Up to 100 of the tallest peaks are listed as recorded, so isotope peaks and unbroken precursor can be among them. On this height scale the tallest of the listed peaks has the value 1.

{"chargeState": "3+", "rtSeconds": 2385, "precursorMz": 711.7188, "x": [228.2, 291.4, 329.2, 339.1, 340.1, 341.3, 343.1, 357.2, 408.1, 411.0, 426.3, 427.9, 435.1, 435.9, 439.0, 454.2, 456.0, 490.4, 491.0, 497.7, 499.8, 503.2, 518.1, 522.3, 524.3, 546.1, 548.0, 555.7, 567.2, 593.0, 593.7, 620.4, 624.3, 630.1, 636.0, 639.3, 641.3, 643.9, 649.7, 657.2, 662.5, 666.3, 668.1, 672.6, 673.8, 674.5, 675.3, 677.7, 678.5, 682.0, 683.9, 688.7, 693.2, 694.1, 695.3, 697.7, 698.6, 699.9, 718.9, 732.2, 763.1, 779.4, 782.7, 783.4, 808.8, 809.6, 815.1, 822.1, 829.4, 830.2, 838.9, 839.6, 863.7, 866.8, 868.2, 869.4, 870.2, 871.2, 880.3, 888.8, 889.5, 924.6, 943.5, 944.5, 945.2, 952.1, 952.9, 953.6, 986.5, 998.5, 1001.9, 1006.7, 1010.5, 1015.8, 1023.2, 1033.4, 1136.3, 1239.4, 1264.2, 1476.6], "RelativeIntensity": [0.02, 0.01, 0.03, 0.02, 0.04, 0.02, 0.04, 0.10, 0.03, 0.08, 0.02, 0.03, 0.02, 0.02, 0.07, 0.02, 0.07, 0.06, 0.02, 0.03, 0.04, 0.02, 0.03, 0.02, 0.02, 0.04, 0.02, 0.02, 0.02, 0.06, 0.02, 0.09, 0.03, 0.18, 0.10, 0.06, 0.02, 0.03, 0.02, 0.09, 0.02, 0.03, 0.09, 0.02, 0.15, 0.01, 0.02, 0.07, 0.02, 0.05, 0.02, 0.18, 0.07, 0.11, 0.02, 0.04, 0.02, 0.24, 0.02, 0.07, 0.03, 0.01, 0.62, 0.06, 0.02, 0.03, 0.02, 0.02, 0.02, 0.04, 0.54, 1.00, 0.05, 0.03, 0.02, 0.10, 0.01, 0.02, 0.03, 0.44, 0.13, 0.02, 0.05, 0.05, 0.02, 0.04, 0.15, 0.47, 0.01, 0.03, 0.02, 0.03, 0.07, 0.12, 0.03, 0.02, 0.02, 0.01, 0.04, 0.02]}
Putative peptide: LNEVITSHGAIEPDK[+6.0201]DNIR[+6.0201] - 0.99
Mods: a heavy SILAC label on K15 and a heavy SILAC label on R19
Formula: C78[13C]12H149N27O32
Calculated mass: 2132.1265 Da
Matched intensity: 52%
Measured neutral mass: 2132.135 Da
Order not fixed by the main ion series: G9-I11, P13-D14, K15-D16, N17-R19
Marked peaks: b2+ (228.2) | b3+ (357.2) | y3+ (408.1) | b4+ (456.0) | y8++ (499.8) | y11++ (620.4) | y17-H2O+++ (630.1) | y17+++ (636.0) | y5-H2O+ (639.3) | y5+ (657.2) | y18-H2O+++ (668.1) | y12++ (688.7) | y13++ (732.2) | y14++ (782.7) | y15++ (839.6) | y7+ (869.4) | y7+ isotope (870.2) | y16++ (888.8) | y17++ (953.6) | y8+ (998.5) | y18++ (1010.5)

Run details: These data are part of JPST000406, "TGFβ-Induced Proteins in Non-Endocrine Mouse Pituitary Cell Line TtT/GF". Source organism: Mus musculus. Sample details: strain: TtT/GF; material: cultured cells; silac mix: vehicle (light) and SB431542 TGFβ receptor I inhibitor (heavy); fraction: fraction 5. The digest was prepared with trypsin. Instrument = LTQ Orbitrap. MS2 resolution: low (0.5 m/z tolerance).